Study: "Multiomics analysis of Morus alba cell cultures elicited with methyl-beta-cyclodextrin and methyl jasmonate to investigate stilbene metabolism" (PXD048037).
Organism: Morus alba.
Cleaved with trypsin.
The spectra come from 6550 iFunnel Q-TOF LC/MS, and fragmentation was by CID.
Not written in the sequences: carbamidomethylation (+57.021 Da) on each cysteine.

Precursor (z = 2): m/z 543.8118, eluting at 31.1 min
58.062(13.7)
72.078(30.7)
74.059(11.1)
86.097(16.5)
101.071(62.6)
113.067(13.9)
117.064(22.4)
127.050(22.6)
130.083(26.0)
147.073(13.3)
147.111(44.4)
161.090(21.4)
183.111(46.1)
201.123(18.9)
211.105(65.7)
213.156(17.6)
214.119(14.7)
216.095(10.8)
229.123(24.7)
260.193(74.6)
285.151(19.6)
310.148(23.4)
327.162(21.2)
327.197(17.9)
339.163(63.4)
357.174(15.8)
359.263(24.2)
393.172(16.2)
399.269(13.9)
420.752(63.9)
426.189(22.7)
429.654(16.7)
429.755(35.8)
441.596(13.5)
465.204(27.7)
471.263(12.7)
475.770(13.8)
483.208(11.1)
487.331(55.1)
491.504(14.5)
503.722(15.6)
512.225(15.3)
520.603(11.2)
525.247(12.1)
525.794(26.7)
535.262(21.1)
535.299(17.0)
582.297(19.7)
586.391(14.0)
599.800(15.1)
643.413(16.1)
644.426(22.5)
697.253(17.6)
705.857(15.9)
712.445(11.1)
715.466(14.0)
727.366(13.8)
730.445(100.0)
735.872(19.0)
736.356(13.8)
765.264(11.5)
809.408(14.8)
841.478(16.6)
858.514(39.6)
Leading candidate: EVQSGVQVLK, confident, 99%
PTMs: none
Monoisotopic mass: 1085.6081 Da
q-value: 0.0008
Protein match: DUF1421 domain-containing protein (L484_020546, W9S8S3)
Residues: 201-210
Observed mass: 1085.609 Da
Residues whose order the peaks leave open: E1-V2
Matched peaks:
y7 730.445
y2 260.193
b2-H2O 211.105
y8-H2O^2+ 420.752
b3-H2O 339.163
Q immonium 101.071
y4 487.331
y1 147.111
y8 858.514
y8^2+ 429.755
V immonium 72.078
y3 359.263
b6-H2O 582.297
a2 201.123
precursor-NH3^2+ 535.299
y8-NH3 841.478
L/I immonium 86.097
y6 643.413
b3 357.174
b8-H2O 809.408
y5 586.391
y7-H2O 712.445